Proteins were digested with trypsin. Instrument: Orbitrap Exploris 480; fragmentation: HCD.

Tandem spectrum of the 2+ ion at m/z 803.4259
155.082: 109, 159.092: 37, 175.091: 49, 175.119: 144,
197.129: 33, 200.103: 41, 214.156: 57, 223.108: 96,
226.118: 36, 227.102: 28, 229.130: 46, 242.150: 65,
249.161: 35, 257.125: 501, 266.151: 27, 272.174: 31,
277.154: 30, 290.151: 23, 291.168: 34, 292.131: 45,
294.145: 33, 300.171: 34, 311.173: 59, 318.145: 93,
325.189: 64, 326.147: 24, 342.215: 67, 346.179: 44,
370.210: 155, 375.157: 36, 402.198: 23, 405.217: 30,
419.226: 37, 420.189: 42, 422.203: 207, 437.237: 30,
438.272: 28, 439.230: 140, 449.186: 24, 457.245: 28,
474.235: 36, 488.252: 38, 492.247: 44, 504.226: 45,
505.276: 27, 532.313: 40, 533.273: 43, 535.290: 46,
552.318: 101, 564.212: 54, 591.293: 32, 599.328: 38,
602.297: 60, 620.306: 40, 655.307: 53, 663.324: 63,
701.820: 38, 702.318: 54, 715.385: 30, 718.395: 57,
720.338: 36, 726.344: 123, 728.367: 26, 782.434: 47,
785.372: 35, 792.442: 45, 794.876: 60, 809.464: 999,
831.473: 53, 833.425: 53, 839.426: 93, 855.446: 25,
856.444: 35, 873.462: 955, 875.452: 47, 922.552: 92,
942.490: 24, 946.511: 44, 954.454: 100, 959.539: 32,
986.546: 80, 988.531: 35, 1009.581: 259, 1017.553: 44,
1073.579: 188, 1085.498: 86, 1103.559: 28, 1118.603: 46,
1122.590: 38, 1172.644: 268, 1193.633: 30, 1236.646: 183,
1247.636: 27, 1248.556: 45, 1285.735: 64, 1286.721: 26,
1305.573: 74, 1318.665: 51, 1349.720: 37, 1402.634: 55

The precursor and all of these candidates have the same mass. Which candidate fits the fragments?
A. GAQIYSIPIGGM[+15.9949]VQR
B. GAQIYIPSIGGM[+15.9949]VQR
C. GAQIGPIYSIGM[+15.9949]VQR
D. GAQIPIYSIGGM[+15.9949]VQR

Chosen: A (GAQIYSIPIGGM[+15.9949]VQR).

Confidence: high
Peak identities: y8-CH4SO (809.464), y8 (873.462), b3 (257.125), y11-CH4SO (1172.644), y10-CH4SO (1009.581), y10 (1073.579), y11 (1236.646), b4 (370.210), y1 (175.119), y9-CH4SO (922.552), y9 (986.546), a4 (342.215), y12-CH4SO (1285.735), int. PIGG (325.189), y6 (663.324), b6-H2O (602.297), a3 (229.130), int. QIYS (492.247), b5 (533.273), b6 (620.306), y6-CH4SO (599.328), y12 (1349.720), y8-NH3 (856.444), int. QIY (405.217), b7-H2O (715.385), y8²⁺ (437.237), a5 (505.276)
Likely interfering peptide: AMPGYMDIAYTSER, charge 2, m/z 802.86; its peaks: y5 (655.307), y6 (726.344), y7 (839.426), y8 (954.454), y9 (1085.498), y10 (1248.556), y11 (1305.573), y12 (1402.634)